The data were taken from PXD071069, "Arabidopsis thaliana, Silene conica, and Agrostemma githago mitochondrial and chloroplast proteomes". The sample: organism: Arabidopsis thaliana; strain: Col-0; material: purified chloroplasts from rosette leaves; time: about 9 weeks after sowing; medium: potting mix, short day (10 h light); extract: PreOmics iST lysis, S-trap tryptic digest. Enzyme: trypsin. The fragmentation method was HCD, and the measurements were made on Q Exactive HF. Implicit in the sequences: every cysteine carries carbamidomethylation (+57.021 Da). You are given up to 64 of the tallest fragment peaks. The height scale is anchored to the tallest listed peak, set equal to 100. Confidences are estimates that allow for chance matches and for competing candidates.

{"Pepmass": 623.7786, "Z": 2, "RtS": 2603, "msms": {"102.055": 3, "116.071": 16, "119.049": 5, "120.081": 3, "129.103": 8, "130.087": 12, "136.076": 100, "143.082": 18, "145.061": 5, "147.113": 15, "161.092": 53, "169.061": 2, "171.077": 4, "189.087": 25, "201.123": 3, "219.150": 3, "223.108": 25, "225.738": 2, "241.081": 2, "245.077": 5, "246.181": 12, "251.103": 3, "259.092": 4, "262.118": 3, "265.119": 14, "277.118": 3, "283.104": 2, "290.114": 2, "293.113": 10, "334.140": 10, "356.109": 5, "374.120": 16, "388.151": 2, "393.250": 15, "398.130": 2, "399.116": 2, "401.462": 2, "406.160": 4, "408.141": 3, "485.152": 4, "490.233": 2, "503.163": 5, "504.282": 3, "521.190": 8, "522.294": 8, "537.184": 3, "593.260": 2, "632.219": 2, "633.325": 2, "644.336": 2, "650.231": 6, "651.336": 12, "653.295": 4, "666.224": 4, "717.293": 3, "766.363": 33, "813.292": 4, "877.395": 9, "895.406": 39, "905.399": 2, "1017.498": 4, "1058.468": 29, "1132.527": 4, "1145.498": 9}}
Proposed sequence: TSYEDEEFVK
Conf.: high
Mods: none
Chemical formula: C55H79N11O22
Fragment matches: y(1) +K at 147.113; y(2) +V at 246.181; y(3) +F at 393.250; y(4) +E at 522.294; y(5) +E at 651.336; y(6) +D at 766.363; y(7) +E at 895.406; y(8) +Y at 1058.468; y(9) +S at 1145.498; b(2) +TS at 189.087; y(1)-H2O at 129.103; y(1)-NH3 at 130.087; y(4)-H2O at 504.282; y(5)-H2O at 633.325; y(7)-H2O at 877.395; b(2)-H2O at 171.077; b(3)-H2O at 334.140; a(2) at 161.092; int SY-CO at 223.108; int EE-H2O at 241.081; int ED at 245.077; int SY at 251.103; int EE at 259.092; int YE-CO at 265.119; int EF at 277.118; int YE at 293.113; int EDE-H2O at 356.109; int EDE at 374.120; int EEF-H2O at 388.151; int EEF at 406.160; int YED at 408.141; int EDEE at 503.163; int DEEF at 521.190; int YEDE at 537.184; Imm-E at 102.055; Imm-F at 120.081; Imm-Y at 136.076